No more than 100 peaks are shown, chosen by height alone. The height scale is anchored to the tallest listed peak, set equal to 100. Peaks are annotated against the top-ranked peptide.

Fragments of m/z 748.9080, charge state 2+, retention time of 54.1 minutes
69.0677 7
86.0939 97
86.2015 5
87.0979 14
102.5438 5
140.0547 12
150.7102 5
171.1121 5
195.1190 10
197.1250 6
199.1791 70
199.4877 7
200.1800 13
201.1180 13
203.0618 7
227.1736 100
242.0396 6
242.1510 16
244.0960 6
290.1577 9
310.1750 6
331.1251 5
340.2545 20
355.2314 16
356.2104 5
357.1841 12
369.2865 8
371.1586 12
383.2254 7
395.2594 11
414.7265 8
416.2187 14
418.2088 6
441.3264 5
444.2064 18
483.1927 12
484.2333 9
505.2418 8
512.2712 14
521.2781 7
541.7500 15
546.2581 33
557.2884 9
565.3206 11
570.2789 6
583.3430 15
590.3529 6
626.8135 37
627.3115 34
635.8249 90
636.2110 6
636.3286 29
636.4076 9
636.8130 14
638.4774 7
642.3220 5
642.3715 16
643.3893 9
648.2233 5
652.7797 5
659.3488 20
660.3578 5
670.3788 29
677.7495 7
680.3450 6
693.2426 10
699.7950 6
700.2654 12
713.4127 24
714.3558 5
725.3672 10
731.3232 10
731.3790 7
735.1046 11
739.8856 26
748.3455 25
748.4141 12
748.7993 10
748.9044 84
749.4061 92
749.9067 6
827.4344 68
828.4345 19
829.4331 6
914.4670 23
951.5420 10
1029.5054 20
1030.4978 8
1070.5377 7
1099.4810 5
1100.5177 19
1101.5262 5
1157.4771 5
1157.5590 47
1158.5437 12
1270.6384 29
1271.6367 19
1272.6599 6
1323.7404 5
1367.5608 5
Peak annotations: 418.21 y3 | 546.26 y4 | 659.35 y5 | 827.43 y7 | 914.47 y8 | 1029.51 y9 | 1100.52 y10 | 1157.56 y11 | 1270.64 y12 | 635.82 y12++ | 227.17 b2 | 340.25 b3 | 583.34 b6 | 670.38 b7 | 951.54 b10 | 642.32 y5-NH3 | 570.28 y11-H2O++ | 626.81 y12-H2O++ | 199.18 a2 | 748.90 precursor++ | 171.11 internal-LG | 242.15 internal-IQ | 331.13 internal-GADS | 355.23 internal-ILGA | 371.16 internal-ADSP | 86.09 immonium L/I | 87.10 immonium L/I iso1 | 200.18 a2 iso1 | 627.31 y12-H2O++ iso1 | 636.33 y12++ iso1 | 660.36 y5 iso1 | 749.41 precursor++ iso1 | 749.91 precursor++ iso2 | 828.43 y7 iso1 | 829.43 y7 iso2 | 1101.53 y10 iso1 | 1271.64 y12 iso1
Best hit: LILGADSPAIQENR
Confidence in the match: very high
Molecular formula: C64H109N19O22
Calculated mass: 1495.7995 Da
Explained intensity: 66%
Bonds covered: 9 of 13
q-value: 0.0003
Order not shown by the fragments: P8-A9, E12-R14

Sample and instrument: Species: Morus alba. Peptides were produced with trypsin as the protease. MS/MS on 6550 iFunnel Q-TOF LC/MS, fragmentation by CID.